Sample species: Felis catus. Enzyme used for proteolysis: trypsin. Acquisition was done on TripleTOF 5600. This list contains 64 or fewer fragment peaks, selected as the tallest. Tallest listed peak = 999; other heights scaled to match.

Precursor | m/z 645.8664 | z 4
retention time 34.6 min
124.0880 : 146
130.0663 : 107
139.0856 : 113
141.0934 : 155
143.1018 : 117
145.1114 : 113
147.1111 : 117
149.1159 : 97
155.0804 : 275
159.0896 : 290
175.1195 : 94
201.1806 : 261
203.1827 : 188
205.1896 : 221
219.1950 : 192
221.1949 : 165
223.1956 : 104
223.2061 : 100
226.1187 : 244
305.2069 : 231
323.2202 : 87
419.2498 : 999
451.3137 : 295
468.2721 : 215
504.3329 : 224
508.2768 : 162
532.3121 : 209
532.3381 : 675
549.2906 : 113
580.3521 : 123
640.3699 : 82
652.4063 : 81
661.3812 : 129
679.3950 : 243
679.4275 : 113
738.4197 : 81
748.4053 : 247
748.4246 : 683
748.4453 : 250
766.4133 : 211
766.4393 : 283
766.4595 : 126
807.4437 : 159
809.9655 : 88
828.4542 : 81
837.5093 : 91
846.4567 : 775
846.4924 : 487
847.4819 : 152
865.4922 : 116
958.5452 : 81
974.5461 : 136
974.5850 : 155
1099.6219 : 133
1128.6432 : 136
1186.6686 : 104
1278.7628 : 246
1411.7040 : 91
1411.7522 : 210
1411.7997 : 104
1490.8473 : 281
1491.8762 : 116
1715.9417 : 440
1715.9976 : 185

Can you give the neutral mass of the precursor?
The value is 2579.436 Da, the product of (m/z − 1.00728) and 4.

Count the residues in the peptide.
19 amino acid residues.

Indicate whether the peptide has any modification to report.
Yes, the peptide has an iTRAQ 8-plex tag on the N-terminus and an iTRAQ 8-plex tag on K11.

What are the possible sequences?
[+304.2054]-NLFSVPGAPDK[+304.2054]PTVSSVTR
Est. probability: 99%
Other possibilities: none

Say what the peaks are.
mz,ion
155.0804,int PG
175.1195,y_1
226.1187,int PGA
419.2498,b_1
504.3329,a_2
532.3381,b_2
549.2906,y_5
661.3812,b_3-H2O
679.3950,b_3
748.4246,b_4-H2O
766.4393,b_4
809.9655,y_13++
828.4542,y_8-H2O
837.5093,a_5
846.4567,y_8
847.4819,b_5-H2O
865.4922,b_5
958.5452,b_13-NH3++
1278.7628,y_9
1490.8473,y_11
1715.9417,y_14

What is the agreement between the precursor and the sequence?
m/z (calc) = 645.8706; error = -6.5 ppm.

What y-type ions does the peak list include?
y1, y5, y8, y9, y11, y13 and y14.